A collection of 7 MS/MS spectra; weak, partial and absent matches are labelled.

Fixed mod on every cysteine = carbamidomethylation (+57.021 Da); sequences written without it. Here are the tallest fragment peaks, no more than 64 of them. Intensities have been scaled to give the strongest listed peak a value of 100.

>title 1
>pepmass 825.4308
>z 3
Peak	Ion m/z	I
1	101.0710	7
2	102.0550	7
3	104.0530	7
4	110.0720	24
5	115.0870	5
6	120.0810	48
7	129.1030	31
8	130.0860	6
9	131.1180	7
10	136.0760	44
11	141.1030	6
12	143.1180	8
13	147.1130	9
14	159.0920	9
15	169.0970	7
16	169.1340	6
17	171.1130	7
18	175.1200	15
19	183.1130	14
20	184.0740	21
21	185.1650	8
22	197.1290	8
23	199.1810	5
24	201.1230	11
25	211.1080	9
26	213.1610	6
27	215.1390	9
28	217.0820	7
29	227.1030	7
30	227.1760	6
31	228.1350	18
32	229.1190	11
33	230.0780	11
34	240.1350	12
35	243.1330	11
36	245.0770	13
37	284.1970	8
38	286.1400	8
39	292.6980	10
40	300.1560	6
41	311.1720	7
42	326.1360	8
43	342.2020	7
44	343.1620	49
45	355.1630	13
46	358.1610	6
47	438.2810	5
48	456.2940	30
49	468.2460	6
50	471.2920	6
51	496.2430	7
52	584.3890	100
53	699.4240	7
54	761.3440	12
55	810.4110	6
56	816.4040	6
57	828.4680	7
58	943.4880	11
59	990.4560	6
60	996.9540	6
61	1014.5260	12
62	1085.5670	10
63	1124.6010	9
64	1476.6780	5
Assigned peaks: 147.1130 [y1 +K] | 584.3890 [y5] | 292.6980 [y5²⁺] | 699.4240 [y6 +D] | 828.4680 [y7 +E] | 943.4880 [y8 +D] | 1014.5260 [y9 +A] | 1085.5670 [y10 +A] | 228.1350 [b2 +LN] | 343.1620 [b3 +D] | 129.1030 [y1-H2O] | 130.0860 [y1-NH3] | 211.1080 [b2-NH3] | 326.1360 [b3-NH3] | 496.2430 [b5-NH3] | 284.1970 [LGL internal] | 286.1400 [DLG internal] | 438.2810 [PALR internal] | 102.0550 [immonium E] | 120.0810 [immonium F]
Suggested sequence: LNDLGLIEKDFEAADEDPALRK via the M+2 peak
Reliability: probable, 90%
Theoretical neutral mass: 2471.2544 Da; Matched intensity: 46%; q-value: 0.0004

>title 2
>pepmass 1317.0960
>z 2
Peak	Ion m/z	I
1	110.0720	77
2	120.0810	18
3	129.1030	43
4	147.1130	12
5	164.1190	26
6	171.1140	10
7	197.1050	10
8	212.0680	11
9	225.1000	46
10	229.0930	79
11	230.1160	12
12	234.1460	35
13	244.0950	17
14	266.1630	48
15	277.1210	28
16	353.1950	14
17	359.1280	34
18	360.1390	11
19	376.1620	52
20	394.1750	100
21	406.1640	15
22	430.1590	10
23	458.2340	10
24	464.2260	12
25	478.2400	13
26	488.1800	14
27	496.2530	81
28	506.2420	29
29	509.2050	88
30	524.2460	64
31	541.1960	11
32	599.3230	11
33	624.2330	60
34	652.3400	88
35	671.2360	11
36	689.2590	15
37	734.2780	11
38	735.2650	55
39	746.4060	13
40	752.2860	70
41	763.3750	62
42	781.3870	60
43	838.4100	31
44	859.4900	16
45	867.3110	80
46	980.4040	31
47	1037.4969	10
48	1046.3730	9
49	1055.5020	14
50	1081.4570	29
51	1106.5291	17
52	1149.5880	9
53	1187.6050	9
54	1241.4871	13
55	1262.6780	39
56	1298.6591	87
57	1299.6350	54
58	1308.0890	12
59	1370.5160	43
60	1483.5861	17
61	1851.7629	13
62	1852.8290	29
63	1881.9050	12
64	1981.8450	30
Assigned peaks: 147.1130 [y1 +K] | 234.1460 [y2 +S] | 394.1750 [y3 +C] | 509.2050 [y4 +D] | 624.2330 [y5 +D] | 752.2860 [y6 +Q] | 867.3110 [y7 +D] | 980.4040 [y8 +I] | 1081.4570 [y9 +T] | 1241.4871 [y10 +C] | 1370.5160 [y11 +E] | 1483.5861 [y12 +I] | 171.1140 [b2 +VA] | 524.2460 [b5 +ESH] | 652.3400 [b6 +K] | 781.3870 [b7 +E] | 838.4100 [b8 +G] | 1149.5880 [b11 +PTL] | 1262.6780 [b12 +I] | 129.1030 [y1-H2O] | 376.1620 [y3-H2O] | 734.2780 [y6-H2O] | 735.2650 [y6-NH3] | 506.2420 [b5-H2O] | 763.3750 [b7-H2O] | 496.2530 [a5] | 1308.0890 [precursor-NH3²⁺] | 197.1050 [SH-CO internal] | 225.1000 [SH internal] | 244.0950 [DQ internal] | 266.1630 [HK internal] | 353.1950 [SHK internal] | 110.0720 [immonium H]
Suggested sequence: VAESHKEGPTLIECTIDQDDCSK via the M+1 peak
Reliability: confident, 99%
Theoretical neutral mass: 2631.1792 Da; Matched intensity: 69%; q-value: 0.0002

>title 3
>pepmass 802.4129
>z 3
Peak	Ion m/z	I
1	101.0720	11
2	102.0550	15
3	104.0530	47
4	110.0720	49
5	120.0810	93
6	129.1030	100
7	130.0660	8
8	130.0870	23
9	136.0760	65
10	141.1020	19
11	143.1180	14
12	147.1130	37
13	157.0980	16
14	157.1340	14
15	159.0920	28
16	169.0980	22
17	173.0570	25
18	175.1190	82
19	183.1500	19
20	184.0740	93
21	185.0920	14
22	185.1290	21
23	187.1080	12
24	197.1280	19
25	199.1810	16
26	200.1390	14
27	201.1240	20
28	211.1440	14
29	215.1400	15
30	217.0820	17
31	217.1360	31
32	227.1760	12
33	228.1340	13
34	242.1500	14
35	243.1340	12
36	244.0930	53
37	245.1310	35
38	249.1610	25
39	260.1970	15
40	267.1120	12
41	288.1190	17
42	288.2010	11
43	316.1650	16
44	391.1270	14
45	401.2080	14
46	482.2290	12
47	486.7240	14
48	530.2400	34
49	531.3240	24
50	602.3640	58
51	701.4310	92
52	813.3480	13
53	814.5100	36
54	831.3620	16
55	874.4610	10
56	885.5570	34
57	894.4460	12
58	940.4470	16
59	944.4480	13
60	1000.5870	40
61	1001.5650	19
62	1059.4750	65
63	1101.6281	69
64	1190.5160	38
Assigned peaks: 175.1190 [y1 +R] | 531.3240 [y4 +LKD] | 602.3640 [y5 +A] | 701.4310 [y6 +V] | 814.5100 [y7 +I] | 885.5570 [y8 +A] | 1000.5870 [y9 +D] | 1101.6281 [y10 +T] | 185.0920 [b2 +SP] | 831.3620 [b8] | 944.4480 [b9 +L] | 1059.4750 [b10 +D] | 530.2400 [b10²⁺] | 1190.5160 [b11 +M] | 813.3480 [b8-H2O] | 157.0980 [a2] | 157.1340 [AI-CO internal] | 185.1290 [AI internal] | 197.1280 [IT-H2O internal] | 215.1400 [IT internal] | 217.0820 [TD internal] | 217.1360 [MI-CO internal] | 245.1310 [MI internal] | 288.1190 [TDA internal] | 104.0530 [immonium M] | 110.0720 [immonium H] | 136.0760 [immonium Y]
Suggested sequence: SPSTHASYLDMITDAIVALKDR via the M+1 peak
Reliability: confident, 99%
Theoretical neutral mass: 2403.2104 Da; Matched intensity: 53%; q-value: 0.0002

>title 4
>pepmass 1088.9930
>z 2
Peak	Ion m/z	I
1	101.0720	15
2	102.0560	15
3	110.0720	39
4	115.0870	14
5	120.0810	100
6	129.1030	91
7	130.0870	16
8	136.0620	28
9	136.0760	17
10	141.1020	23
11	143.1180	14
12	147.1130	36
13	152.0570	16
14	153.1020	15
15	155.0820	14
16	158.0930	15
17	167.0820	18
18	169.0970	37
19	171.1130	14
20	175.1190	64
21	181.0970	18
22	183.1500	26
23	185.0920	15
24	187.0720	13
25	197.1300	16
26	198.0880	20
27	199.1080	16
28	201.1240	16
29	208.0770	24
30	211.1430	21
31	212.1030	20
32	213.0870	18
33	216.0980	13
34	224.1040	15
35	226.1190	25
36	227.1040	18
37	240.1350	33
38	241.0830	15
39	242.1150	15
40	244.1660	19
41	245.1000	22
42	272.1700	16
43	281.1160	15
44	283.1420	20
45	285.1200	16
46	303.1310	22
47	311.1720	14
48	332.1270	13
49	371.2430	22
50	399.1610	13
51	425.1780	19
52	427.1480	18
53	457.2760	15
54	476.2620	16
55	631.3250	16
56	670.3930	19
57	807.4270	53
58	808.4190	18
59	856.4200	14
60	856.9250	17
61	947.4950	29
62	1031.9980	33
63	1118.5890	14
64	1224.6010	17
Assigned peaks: 147.1130 [y1 +K] | 1118.5890 [y10] | 129.1030 [y1-H2O] | 130.0870 [y1-NH3] | 242.1150 [b3-H2O] | 102.0560 [immonium E]
Suggested sequence: TSASNPM[Oxidation]SS[Phospho]VDLSTIEEALK via the M+1 peak
Reliability: unlikely, 15%
Close rivals: TSASNPM[Oxidation]S[Phospho]SVDLSTIEEALK via the M+1 peak (unlikely, 10%); T[Phospho]SASNPM[Oxidation]SSVDLSTIEEALK via the M+1 peak (unlikely, 5%); TSAS[Phospho]NPM[Oxidation]SSVDLSTIEEALK via the M+1 peak (unlikely, 5%)

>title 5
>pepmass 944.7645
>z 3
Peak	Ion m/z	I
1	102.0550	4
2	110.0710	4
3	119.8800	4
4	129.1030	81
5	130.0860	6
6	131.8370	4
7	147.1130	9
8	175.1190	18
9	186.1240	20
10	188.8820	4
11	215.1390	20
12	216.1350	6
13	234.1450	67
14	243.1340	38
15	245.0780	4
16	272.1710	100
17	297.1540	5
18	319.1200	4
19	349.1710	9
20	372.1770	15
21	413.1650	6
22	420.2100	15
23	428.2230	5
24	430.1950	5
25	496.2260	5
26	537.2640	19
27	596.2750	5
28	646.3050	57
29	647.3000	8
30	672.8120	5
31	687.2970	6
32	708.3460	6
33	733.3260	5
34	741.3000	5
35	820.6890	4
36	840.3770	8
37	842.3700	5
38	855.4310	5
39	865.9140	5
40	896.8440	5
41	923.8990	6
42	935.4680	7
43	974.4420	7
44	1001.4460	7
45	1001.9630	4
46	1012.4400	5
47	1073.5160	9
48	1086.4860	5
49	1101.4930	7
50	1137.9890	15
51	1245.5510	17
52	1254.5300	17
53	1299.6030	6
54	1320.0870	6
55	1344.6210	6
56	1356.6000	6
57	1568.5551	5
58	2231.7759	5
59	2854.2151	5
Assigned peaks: 147.1130 [y1 +K] | 234.1450 [y2 +S] | 349.1710 [y3 +D] | 420.2100 [y4 +A] | 646.3050 [y6 +PE] | 974.4420 [y9 +GRD] | 1073.5160 [y10 +V] | 537.2640 [y10²⁺] | 1245.5510 [y12 +GD] | 1344.6210 [y13 +V] | 672.8120 [y13²⁺] | 708.3460 [y14²⁺ +A] | 1001.4460 [y20²⁺] | 1137.9890 [y23²⁺ +GSE] | 243.1340 [b2 +IE] | 372.1770 [b3 +E] | 1101.4930 [b11] | 129.1030 [y1-H2O] | 130.0860 [y1-NH3] | 216.1350 [y2-H2O] | 215.1390 [a2] | 186.1240 [GK internal] | 245.0780 [DE internal] | 413.1650 [DPEA internal] | 428.2230 [DVGR internal] | 102.0550 [immonium E]
Suggested sequence: IEEGKGSEGVDEGEAVGDVGRDPEADSK via the M+1 peak
Reliability: confident, 99%
Theoretical neutral mass: 2830.2741 Da; Matched intensity: 61%; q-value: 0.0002

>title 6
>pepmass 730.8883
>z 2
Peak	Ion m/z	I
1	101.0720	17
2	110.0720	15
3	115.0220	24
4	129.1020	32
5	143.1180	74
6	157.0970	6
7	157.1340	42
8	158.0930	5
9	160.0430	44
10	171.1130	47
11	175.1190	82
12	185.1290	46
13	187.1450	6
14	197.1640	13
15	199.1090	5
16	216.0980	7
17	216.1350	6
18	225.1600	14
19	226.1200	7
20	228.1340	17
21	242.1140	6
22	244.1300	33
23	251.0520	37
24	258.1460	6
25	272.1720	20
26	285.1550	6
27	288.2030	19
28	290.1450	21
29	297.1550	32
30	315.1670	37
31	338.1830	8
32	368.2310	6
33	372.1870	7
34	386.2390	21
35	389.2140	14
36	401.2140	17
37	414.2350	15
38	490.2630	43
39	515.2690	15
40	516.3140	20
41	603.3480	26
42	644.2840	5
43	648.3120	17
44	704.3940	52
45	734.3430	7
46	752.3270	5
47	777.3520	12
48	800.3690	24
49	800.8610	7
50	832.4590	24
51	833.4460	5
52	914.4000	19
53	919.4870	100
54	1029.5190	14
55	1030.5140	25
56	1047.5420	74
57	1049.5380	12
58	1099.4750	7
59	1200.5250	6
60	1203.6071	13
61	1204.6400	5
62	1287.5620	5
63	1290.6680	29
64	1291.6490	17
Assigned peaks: 175.1190 [y1 +R] | 290.1450 [y2 +D] | 389.2140 [y3 +V] | 490.2630 [y4 +T] | 603.3480 [y5 +I] | 704.3940 [y6 +T] | 832.4590 [y7 +Q] | 919.4870 [y8 +S] | 1047.5420 [y9 +Q] | 1290.6680 [y12 +SGV] | 171.1130 [b2 +AV] | 258.1460 [b3 +S] | 315.1670 [b4 +G] | 414.2350 [b5 +V] | 158.0930 [y1-NH3] | 372.1870 [y3-NH3] | 1030.5140 [y9-NH3] | 515.2690 [y9-H2O²⁺] | 297.1550 [b4-H2O] | 143.1180 [a2] | 386.2390 [a5] | 129.1020 [GV-CO internal] | 157.0970 [GV internal] | 216.0980 [QS internal] | 226.1200 [VSG-H2O internal] | 228.1340 [VQ internal] | 244.1300 [VSG internal] | 285.1550 [GVQ internal] | 101.0720 [immonium Q]
Suggested sequence: AVSGVQSQTITVDR
Reliability: confident, 99%
Theoretical neutral mass: 1459.7631 Da; Matched intensity: 62%; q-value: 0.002

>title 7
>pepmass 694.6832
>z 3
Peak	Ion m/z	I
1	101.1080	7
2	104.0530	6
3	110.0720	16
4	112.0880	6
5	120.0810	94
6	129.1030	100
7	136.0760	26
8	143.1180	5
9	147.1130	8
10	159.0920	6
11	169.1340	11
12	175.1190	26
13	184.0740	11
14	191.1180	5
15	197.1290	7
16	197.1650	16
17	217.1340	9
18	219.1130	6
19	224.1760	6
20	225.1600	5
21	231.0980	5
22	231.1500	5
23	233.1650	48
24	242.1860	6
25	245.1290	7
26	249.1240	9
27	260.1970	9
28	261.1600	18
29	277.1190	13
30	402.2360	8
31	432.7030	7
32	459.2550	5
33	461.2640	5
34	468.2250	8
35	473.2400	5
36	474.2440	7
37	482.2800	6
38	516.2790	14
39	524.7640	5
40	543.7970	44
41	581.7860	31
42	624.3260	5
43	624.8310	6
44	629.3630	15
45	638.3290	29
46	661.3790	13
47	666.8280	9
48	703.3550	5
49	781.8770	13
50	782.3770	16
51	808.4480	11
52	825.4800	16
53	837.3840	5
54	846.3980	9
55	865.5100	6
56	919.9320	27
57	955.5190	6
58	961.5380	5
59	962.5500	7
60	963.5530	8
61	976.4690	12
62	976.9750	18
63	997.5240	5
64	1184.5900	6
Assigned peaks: 175.1190 [y1 +R] | 825.4800 [y6] | 543.7970 [y8²⁺ +NF] | 666.8280 [y10²⁺ +MD] | 781.8770 [y12²⁺ +TE] | 846.3980 [y13²⁺ +E] | 919.9320 [y14²⁺ +F] | 976.4690 [y15²⁺ +L] | 242.1860 [b2 +KL] | 461.2640 [y3-NH3] | 661.3790 [y5-NH3] | 808.4480 [y6-NH3] | 955.5190 [y7-NH3] | 1184.5900 [y9-NH3] | 837.3840 [y13-H2O²⁺] | 224.1760 [b2-H2O] | 225.1600 [b2-NH3] | 101.1080 [a1] | 104.0530 [immonium M] | 112.0880 [immonium R-NH3] | 120.0810 [immonium F] | 782.3770 [y12²⁺ iso1] | 976.9750 [y15²⁺ iso1]
Suggested sequence: KLFETEMDNFFSLFRR via the M+2 peak
Reliability: confident, 99%
Theoretical neutral mass: 2079.0248 Da; Matched intensity: 41%; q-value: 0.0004

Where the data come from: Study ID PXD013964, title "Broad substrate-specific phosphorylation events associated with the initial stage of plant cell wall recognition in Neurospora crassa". The sample was sourced from Neurospora crassa. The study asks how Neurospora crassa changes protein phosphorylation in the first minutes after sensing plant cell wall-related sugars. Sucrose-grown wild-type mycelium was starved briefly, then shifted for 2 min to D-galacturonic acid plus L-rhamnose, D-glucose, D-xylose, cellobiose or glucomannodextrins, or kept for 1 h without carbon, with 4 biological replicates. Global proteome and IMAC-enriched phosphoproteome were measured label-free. Protease: trypsin. MS/MS acquired on Q Exactive.